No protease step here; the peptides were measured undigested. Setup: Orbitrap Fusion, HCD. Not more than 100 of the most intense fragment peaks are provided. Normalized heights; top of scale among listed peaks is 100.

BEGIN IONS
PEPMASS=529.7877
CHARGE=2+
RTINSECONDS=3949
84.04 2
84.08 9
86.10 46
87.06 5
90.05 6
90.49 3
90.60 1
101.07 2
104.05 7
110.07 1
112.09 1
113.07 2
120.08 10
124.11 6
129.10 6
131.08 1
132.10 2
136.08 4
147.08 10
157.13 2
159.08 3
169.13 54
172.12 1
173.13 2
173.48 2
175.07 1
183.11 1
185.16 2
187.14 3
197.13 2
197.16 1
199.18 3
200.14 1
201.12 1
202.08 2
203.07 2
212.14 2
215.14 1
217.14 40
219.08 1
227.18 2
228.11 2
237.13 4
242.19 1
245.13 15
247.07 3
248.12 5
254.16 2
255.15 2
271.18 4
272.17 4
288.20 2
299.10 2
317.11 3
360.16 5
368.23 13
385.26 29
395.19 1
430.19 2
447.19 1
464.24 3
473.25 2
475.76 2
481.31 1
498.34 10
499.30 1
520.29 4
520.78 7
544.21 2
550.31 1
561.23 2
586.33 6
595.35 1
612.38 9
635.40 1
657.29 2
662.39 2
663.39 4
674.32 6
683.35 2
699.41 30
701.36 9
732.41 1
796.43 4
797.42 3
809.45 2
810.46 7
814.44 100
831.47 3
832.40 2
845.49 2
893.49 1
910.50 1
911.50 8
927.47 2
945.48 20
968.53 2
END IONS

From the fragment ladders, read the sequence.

Given a precursor m/z of 529.7877 and a charge of 2+, the neutral mass equals 1057.561 Da.

The y series is read from the C-terminus and starts from water plus a proton (19.018):
y1 132.10: +113.08 = L/I
y2 288.20: +156.10 = R
y3 385.26: +97.06 = P
y4 498.34: +113.08 = L/I
y5 612.38: +114.04 = N
y6 699.41: +87.03 = S
y7 814.44: +115.03 = D
y8 945.48: +131.04 = M
Beyond the last y ion, up to the whole peptide (MH+): 113.09 = L/I

b series, N-terminal residue first, counted from a proton (1.007):
b2 245.13: +244.12 = a gap (could be F + P, or L/I + M, in either order)
b3 360.16: +115.03 = D
b4 447.19: +87.03 = S
b5 561.23: +114.04 = N
b6 674.32: +113.09 = L/I
b8 927.47: +253.15 = a gap (could be P + R, in either order)
MH+ - H2O - last b ion: 113.09 = L/I

The matched sequence, LMDSNLPRL, has a theoretical mass of 1057.559 Da. These steps cannot tell L from I.

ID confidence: 99%
Assigned peaks: 132.10 -> y(1); 288.20 -> y(2); 385.26 -> y(3); 498.34 -> y(4); 612.38 -> y(5); 699.41 -> y(6); 814.44 -> y(7); 945.48 -> y(8); 473.25 -> y(8)^2; 245.13 -> b(2); 360.16 -> b(3); 447.19 -> b(4); 561.23 -> b(5); 674.32 -> b(6); 927.47 -> b(8); 464.24 -> b(8)^2; 271.18 -> y(2)-NH3; 368.23 -> y(3)-NH3; 481.31 -> y(4)-NH3; 595.35 -> y(5)-NH3; 796.43 -> y(7)-H2O; 797.42 -> y(7)-NH3; 544.21 -> b(5)-NH3; 657.29 -> b(6)-NH3; 217.14 -> a(2); 520.78 -> precursor-H2O^2; 175.07 -> int. DS-CO; 202.08 -> int. SN; 203.07 -> int. DS; 219.08 -> int. MD-CO; 247.07 -> int. MD; 254.16 -> int. PR; 299.10 -> int. DSN-H2O; 317.11 -> int. DSN; 430.19 -> int. DSNL; 86.10 -> immonium L/I; 87.06 -> immonium N; 104.05 -> immonium M; 112.09 -> immonium R-NH3
Likely also present: KLYGSIFTGA (2+), giving 90.05 -> y(1); 147.08 -> y(2); 242.19 -> b(2); 248.12 -> y(3); 395.19 -> y(4); 662.39 -> b(6); 809.45 -> b(7); 910.50 -> b(8)